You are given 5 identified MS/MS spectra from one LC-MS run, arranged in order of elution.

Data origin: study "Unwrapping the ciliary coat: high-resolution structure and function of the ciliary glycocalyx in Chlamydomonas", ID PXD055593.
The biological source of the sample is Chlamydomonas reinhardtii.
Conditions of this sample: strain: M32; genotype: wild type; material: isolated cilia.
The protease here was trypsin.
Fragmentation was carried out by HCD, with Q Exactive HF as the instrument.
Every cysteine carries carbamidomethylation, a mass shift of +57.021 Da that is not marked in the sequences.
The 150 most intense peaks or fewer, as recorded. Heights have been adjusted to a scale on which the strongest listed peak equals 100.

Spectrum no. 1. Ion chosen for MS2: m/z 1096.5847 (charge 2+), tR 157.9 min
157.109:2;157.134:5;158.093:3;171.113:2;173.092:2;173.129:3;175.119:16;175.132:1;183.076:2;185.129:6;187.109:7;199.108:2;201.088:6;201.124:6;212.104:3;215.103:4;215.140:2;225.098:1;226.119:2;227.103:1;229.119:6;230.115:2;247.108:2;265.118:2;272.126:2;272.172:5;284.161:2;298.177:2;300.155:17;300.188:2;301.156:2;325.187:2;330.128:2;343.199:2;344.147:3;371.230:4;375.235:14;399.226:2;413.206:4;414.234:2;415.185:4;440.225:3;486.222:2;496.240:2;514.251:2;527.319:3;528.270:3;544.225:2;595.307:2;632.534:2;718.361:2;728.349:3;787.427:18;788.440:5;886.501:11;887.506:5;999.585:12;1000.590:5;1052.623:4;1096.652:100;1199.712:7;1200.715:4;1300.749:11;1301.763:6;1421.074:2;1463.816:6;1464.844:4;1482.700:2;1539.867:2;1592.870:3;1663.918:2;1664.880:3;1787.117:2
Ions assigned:
157.11	y1-H2O
157.13	a2
158.09	y1-NH3
171.11	internal-PT-CO
173.09	internal-EA-CO
173.13	internal-SI-CO
175.12	y1
183.08	internal-EA-H2O
185.13	b2
187.11	internal-DV-CO
199.11	internal-PT
201.09	internal-EA
201.12	internal-SI
215.10	internal-DV
229.12	internal-LD
247.11	internal-YT-H2O
265.12	internal-YT
298.18	internal-VPT
300.16	b3
301.16	b3 iso1
330.13	internal-EAE
344.15	internal-DVE
371.23	a4
375.24	y3
399.23	b4
413.21	internal-PTVD
415.19	internal-DVEA
514.25	internal-PTVDT
528.27	b5
728.35	b7
787.43	y7
886.50	y8
887.51	y8 iso1
999.59	y9
1000.59	y9 iso1
1199.71	y11
1200.72	y11 iso1
1300.75	y12
1301.76	y12 iso1
1463.82	y13
1592.87	y14
1663.92	y15
Rank 1: ALDVEAEYTSIIVPTVDTVR via the M+1 peak
Match probability: 99%
Residues whose order the peaks leave open: A1-L2, S10-I11, P14-D17, T18-V19

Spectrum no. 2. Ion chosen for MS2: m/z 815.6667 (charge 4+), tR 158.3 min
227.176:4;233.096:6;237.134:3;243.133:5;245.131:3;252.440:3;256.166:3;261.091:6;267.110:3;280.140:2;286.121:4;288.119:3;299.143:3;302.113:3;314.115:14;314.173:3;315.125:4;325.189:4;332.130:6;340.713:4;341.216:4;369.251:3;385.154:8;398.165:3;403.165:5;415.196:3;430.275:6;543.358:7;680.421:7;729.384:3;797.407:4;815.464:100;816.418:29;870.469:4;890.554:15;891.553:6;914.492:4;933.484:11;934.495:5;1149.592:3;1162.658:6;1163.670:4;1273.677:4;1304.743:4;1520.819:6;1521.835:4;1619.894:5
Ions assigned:
227.18	internal-LL
233.10	a2
237.13	internal-HV
245.13	internal-LM
256.17	internal-AAL
261.09	b2
280.14	internal-AAH
286.12	internal-PGM
288.12	internal-TDA
314.12	b3-H2O
332.13	b3
340.71	y6++
341.22	y6++ iso1
369.25	internal-AALL
385.15	b4-H2O
403.17	b4
430.28	y4
543.36	y5
680.42	y6
870.47	y17-NH3++
890.55	y8
891.55	y8 iso1
914.49	y18++
1149.59	y24++
1162.66	y11
1163.67	y11 iso1
1304.74	y13
1520.82	y15
1521.84	y15 iso1
1619.89	y16
Rank 1: EMAALLMAEGGPGMAAHVTDAAGNTPLHLAALR via the M+2 peak
Match probability: 90%
Residues whose order the peaks leave open: E1-M2, L5-E9, G10-A15, A16-H17, T19-D20, G23-T25, P26-L27, A30-R33

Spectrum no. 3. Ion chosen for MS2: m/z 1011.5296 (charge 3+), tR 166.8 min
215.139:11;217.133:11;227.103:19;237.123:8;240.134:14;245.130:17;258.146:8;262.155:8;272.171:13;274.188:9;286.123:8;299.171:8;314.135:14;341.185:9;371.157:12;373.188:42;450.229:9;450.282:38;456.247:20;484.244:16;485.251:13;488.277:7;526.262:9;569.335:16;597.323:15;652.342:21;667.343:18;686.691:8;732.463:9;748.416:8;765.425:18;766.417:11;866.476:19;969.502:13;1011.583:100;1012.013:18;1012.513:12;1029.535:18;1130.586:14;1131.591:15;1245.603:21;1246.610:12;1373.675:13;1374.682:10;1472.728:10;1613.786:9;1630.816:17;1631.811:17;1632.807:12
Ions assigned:
215.14	internal-TL
217.13	y3-NH3++
227.10	internal-PE
240.13	internal-SGL-H2O
245.13	internal-PF
258.15	internal-SGL
299.17	internal-QLG
314.14	internal-PES
371.16	internal-PESG
373.19	internal-PFQ
450.28	y3
456.25	a5
484.24	b5
597.32	b6
652.34	y5
765.43	y6
866.48	y7
969.50	b9
1029.54	y8
1130.59	y9
1131.59	y9 iso1
1245.60	y10
1246.61	y10 iso1
1373.68	y11
1374.68	y11 iso1
1472.73	y12
1613.79	y14-NH3
1630.82	y14
1631.81	y14 iso1
1632.81	y14 iso2
Rank 1: LPESGLPFQLGYVGTVQDTYTLSDFKR via the M+1 peak
Match probability: 99%
Residues whose order the peaks leave open: L1-G5, P7-Q9, L10-V13, G14-T15, S23-D24, F25-R27

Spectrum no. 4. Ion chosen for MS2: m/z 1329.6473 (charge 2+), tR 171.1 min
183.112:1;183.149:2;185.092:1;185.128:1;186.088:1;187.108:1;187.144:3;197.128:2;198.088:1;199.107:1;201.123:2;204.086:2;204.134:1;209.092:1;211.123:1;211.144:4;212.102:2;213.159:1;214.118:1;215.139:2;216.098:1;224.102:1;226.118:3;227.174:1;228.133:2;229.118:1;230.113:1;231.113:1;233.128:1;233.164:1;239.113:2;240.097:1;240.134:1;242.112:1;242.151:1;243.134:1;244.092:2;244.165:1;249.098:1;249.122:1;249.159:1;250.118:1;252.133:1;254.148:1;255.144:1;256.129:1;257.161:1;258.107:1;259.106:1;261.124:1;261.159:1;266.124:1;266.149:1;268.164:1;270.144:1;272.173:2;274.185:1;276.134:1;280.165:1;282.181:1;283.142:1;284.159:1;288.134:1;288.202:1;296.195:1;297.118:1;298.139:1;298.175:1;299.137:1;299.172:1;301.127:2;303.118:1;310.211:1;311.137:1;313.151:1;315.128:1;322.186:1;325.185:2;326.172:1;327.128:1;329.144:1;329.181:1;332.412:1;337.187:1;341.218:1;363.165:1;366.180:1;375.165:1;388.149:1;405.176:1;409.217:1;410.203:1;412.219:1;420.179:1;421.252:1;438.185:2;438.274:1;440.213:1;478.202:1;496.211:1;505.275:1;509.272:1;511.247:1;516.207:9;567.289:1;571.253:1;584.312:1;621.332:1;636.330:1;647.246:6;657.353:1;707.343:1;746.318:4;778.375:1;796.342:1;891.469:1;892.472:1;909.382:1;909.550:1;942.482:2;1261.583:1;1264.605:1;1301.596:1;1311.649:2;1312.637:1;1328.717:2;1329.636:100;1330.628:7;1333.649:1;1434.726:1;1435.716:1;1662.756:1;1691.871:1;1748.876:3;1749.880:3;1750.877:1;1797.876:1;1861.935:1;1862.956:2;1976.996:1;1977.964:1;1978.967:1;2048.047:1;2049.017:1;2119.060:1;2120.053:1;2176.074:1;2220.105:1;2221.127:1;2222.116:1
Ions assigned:
301.13	b2
420.18	b3-H2O
438.19	b3
505.28	y5
707.34	y7
778.38	y8
796.34	b7
891.47	y9
892.47	y9 iso1
1333.65	y13
1434.73	y14
1691.87	y17
1748.88	y18
1749.88	y18 iso1
1750.88	y18 iso2
1861.94	y19
1977.00	y20
2048.05	y21
2119.06	y22
2120.05	y22 iso1
2220.11	y23
2221.13	y23 iso1
2222.12	y23 iso2
Rank 1: YHHTAADIGGSITEALELAAMSTAAR via the M+1 peak
Match probability: 90%
Residues whose order the peaks leave open: Y1-H2, G10-I12, E14-E17, A20-M21, S22-R26

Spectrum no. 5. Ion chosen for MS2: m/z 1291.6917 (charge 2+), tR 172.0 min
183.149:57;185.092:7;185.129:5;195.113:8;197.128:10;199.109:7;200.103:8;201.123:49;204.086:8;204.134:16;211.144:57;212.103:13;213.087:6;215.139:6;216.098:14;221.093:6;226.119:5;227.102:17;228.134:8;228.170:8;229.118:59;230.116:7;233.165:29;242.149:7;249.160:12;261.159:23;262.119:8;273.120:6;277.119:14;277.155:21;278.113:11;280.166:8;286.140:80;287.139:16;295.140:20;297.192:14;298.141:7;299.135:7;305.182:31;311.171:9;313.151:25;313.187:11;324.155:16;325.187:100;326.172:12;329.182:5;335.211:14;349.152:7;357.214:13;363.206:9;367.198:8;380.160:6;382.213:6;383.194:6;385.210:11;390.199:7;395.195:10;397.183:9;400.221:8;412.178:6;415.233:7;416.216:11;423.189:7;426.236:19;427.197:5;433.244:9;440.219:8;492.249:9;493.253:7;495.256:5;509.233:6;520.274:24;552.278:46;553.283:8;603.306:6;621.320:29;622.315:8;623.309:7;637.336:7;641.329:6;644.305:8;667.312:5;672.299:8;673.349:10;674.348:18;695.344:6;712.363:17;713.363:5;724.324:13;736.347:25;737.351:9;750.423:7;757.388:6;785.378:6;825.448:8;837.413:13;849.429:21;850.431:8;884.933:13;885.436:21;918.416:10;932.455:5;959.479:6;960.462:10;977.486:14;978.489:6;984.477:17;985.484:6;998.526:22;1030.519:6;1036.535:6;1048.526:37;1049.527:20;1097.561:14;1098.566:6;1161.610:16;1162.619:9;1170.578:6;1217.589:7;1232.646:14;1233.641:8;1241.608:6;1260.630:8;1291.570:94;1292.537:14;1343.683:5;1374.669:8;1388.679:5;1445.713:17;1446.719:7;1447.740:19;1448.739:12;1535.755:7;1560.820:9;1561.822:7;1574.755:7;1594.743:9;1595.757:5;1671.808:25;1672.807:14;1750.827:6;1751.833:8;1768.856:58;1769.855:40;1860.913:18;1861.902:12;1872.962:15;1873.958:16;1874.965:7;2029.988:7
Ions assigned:
201.12	a2
204.13	y2
229.12	b2
286.14	b3
295.14	internal-PSQ-H2O
299.14	internal-NPS
305.18	y3
311.17	internal-SQL-H2O
313.15	internal-PSQ
313.19	internal-QAI
325.19	internal-PLN
329.18	internal-SQL
357.21	a4
367.20	b4-H2O
385.21	b4
400.22	internal-LSQA
415.23	y4-H2O
416.22	y4-NH3
426.24	internal-PSQL
427.20	internal-NPSQ
433.24	y4
520.27	y5
603.31	y6-H2O
621.32	y6
641.33	internal-PSQLSQ
736.35	y7
737.35	y7 iso1
849.43	y8
850.43	y8 iso1
959.48	y9-H2O
960.46	y9-NH3
977.49	y9
978.49	y9 iso1
1030.52	y10-H2O
1048.53	y10
1049.53	y10 iso1
1161.61	y11
1162.62	y11 iso1
1232.65	y12
1233.64	y12 iso1
1343.68	y13-NH3
1447.74	y14
1448.74	y14 iso1
1560.82	y15
1561.82	y15 iso1
1872.96	y18
1873.96	y18 iso1
1874.97	y18 iso2
Rank 1: DLGVPLNPSQLSQAIAQLDTSQTGK via the M+1 peak
Match probability: 95%
Residues whose order the peaks leave open: D1-L2, P5-N7, P8-Q10, S12-Q13, G24-K25